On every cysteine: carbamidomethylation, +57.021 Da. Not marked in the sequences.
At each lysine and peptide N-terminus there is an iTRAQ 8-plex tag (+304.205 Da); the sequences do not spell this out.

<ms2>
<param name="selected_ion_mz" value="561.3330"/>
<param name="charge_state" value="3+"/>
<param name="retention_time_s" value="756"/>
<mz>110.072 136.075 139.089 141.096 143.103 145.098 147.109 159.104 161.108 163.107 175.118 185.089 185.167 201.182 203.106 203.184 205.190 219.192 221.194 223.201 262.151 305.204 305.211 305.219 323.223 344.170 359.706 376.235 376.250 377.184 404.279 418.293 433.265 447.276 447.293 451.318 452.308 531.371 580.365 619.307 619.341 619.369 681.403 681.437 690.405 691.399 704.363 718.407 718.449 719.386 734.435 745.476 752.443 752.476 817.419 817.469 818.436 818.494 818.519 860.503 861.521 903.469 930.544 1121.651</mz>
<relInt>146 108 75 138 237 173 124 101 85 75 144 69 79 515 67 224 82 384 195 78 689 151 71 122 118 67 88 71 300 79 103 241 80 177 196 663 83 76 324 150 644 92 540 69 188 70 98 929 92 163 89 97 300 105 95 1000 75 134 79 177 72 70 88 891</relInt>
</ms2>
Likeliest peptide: AAN[Deamidated]GVVIATEK - 98%
Mods: deamidation on N3
Monoisotopic mass: 1680.9872 Da
Mass error: -5.9 ppm
Cleavages seen: 9 of 10
Measured neutral mass: 1680.977 Da
Residues whose order the peaks leave open: N3-G4
Peak labels:
817.469 → b6
718.407 → b5
451.318 → y1
619.341 → b4
681.403 → y3
580.365 → y2
752.443 → y4
376.250 → b1
447.293 → b2
690.405 → a5
734.435 → y4-H2O
930.544 → b7
433.265 → y5(2+)
305.211 → intact tag

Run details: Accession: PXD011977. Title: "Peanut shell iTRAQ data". The biological source of the sample is Arachis hypogaea. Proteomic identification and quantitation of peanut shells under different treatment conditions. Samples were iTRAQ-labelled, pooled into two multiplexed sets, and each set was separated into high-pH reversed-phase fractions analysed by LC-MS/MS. Enzymatic digestion was performed using trypsin. Mass spectrometer used: TripleTOF 5600.